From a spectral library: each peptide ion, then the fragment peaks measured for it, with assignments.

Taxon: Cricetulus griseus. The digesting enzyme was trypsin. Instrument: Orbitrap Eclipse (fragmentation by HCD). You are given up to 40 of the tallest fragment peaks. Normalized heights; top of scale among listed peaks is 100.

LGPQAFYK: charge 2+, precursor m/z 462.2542
* 101.071 = 6% imm Q
* 120.081 = 8% imm F
* 127.087 = 5% internal-GP-CO
* 129.103 = 15% y1-H2O
* 130.087 = 8% y1-NH3
* 136.076 = 11% imm Y
* 143.118 = 11% a2
* 147.113 = 16% y1
* 155.082 = 5% internal-GP
* 169.098 = 4%
* 171.113 = 16% b2
* 175.119 = 8%
* 187.145 = 8%
* 226.119 = 13% internal-PQ
* 230.078 = 6%
* 283.142 = 5% internal-GPQ
* 297.157 = 7% internal-PQA
* 310.177 = 11% y2
* 354.178 = 5% internal-GPQA
* 359.030 = 4%
* 368.688 = 10% y6-NH3++
* 377.201 = 100% y6++
* 405.712 = 13% y7++
* 444.225 = 7% internal-PQAF
* 457.246 = 10% y3
* 473.252 = 4%
* 501.247 = 5%
* 509.292 = 4%
* 528.283 = 25% y4
* 541.291 = 6%
* 580.330 = 6%
* 607.289 = 4% internal-PQAFY
* 625.829 = 5%
* 639.316 = 10% y5-NH3
* 656.342 = 18% y5
* 664.310 = 4%
* 681.406 = 4%
* 683.421 = 4%
* 753.394 = 30% y6
* 810.416 = 56% y7
Conf.: 99%

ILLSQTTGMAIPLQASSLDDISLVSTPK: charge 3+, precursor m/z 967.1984
* 159.092 = 25%
* 181.627 = 28%
* 183.149 = 23% internal-IP-CO
* 199.181 = 15% a2
* 211.144 = 24% internal-IP
* 227.176 = 28% b2
* 244.166 = 45% y2
* 339.203 = 100% internal-PLQ
* 345.214 = 38% y3
* 410.240 = 36% internal-PLQA
* 432.246 = 36% y4
* 497.273 = 14% internal-PLQAS
* 531.315 = 23% y5
* 731.431 = 36% y7
* 877.471 = 16% y17-NH3++
* 885.979 = 20% y17++
* 886.478 = 50%
* 903.461 = 18%
* 945.509 = 16% b9
* 959.542 = 15% y9
* 960.545 = 18% y9 13C
* 998.536 = 16% b10-H2O
* 999.536 = 21%
* 1016.546 = 52% b10
* 1017.549 = 52% b10 13C
* 1074.569 = 59% y10
* 1075.572 = 65% y10 13C
* 1112.620 = 21%
* 1129.629 = 41% b11
* 1130.632 = 55% b11 13C
* 1187.653 = 27% y11
* 1188.655 = 35% y11 13C
* 1274.684 = 29% y12
* 1275.687 = 39% y12 13C
* 1361.717 = 37% y13
* 1362.719 = 53% y13 13C
* 1432.755 = 25% y14
* 1433.757 = 45%
* 1561.813 = 14%
* 1771.952 = 19%
Conf.: 99%

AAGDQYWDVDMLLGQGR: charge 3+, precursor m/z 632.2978
* 159.092 = 4% imm W
* 175.119 = 9% y1
* 181.621 = 7%
* 181.631 = 6%
* 185.165 = 6%
* 187.108 = 5% internal-DV-CO
* 187.144 = 13%
* 215.103 = 5% internal-DV
* 215.139 = 7%
* 234.109 = 5%
* 250.086 = 4%
* 265.656 = 5% y5++
* 272.161 = 4%
* 315.130 = 5% b4
* 360.199 = 6% y3
* 400.194 = 4% y4-NH3
* 417.221 = 100% y4
* 443.189 = 5% b5
* 518.239 = 4%
* 530.305 = 77% y5
* 606.252 = 8% b6
* 615.292 = 13%
* 643.389 = 27% y6
* 672.313 = 18%
* 743.351 = 11%
* 769.455 = 5%
* 774.428 = 11% y7
* 792.331 = 7% b7
* 810.469 = 5%
* 840.387 = 4%
* 841.364 = 11%
* 856.434 = 5%
* 857.439 = 6%
* 889.456 = 15% y8
* 907.358 = 13% b8
* 923.556 = 6%
* 924.557 = 7%
* 1006.426 = 7% b9
* 1121.452 = 30% b10
* 1252.491 = 13% b11
Conf.: 99%

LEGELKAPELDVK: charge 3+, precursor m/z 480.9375
* 129.102 = 64% y1-H2O
* 130.086 = 13% y1-NH3
* 136.076 = 12%
* 147.113 = 32% y1
* 187.072 = 13% internal-EG
* 197.129 = 9%
* 201.124 = 7%
* 215.139 = 94% a2
* 227.103 = 6% internal-PE
* 242.187 = 18% internal-LK
* 243.134 = 46% b2
* 246.182 = 81% y2
* 300.156 = 12% b3
* 316.115 = 15% internal-EGE
* 350.698 = 11% y6++
* 361.209 = 8% y3
* 404.896 = 7%
* 429.199 = 8% b4
* 450.265 = 10% y8++
* 455.215 = 22% internal-PELD
* 474.293 = 13% y4
* 499.289 = 24%
* 506.806 = 18% y9++
* 526.252 = 10%
* 599.839 = 100% y11++
* 606.840 = 8%
* 607.339 = 12%
* 610.321 = 11%
* 628.331 = 13%
* 654.347 = 9%
* 655.354 = 27% y12-H2O++
* 664.360 = 71% y12++
* 675.405 = 9%
* 700.389 = 72% y6
* 767.431 = 7%
* 771.426 = 67% y7
* 899.521 = 24% y8
* 953.495 = 26%
* 1012.605 = 8% y9
* 1082.538 = 14%
Conf.: 99%

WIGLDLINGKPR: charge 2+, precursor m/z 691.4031
* 120.081 = 15%
* 129.102 = 21%
* 136.076 = 17%
* 159.092 = 13% imm W
* 175.119 = 15% y1
* 187.144 = 11%
* 201.124 = 11%
* 215.139 = 10%
* 240.098 = 9%
* 255.150 = 14%
* 272.176 = 71% y2
* 300.171 = 16% b2
* 357.193 = 11% b3
* 518.202 = 17%
* 526.715 = 15%
* 541.820 = 27% y10++
* 571.332 = 14% y5
* 594.300 = 21%
* 598.363 = 10% y11++
* 617.752 = 15%
* 679.639 = 16%
* 679.968 = 25%
* 680.298 = 25%
* 682.887 = 19% p-NH3++
* 684.417 = 13% y6
* 685.642 = 65%
* 685.973 = 100%
* 686.305 = 44%
* 709.327 = 24%
* 731.806 = 9%
* 797.500 = 15% y7
* 822.410 = 13%
* 852.364 = 19%
* 899.901 = 10%
* 908.906 = 27%
* 912.526 = 27% y8
* 1021.507 = 13%
* 1025.610 = 9% y9
* 1082.632 = 91% y10
* 1195.715 = 9% y11
Conf.: 99%